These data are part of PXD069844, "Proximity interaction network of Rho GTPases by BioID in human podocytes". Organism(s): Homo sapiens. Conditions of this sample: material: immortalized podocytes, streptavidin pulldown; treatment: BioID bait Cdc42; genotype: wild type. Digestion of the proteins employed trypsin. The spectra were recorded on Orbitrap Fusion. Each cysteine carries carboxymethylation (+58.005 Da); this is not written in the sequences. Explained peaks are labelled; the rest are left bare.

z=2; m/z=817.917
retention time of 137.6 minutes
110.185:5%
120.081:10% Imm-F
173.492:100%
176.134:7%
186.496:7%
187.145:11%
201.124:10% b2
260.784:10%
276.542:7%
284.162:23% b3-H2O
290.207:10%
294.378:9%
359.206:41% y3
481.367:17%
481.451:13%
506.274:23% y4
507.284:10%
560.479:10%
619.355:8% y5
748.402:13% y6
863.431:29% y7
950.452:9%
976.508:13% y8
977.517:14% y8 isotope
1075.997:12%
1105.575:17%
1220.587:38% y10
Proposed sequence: LSTIDELDELFPSR 99%
Chemical formula: C72H115N17O26; Theoretical neutral mass: 1633.8199 Da; Backbone bonds with an ion: 8 of 13; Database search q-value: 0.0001; Source protein: SLIT and NTRK-like protein 4 (SLITRK4, Q8IW52); Organism: Homo sapiens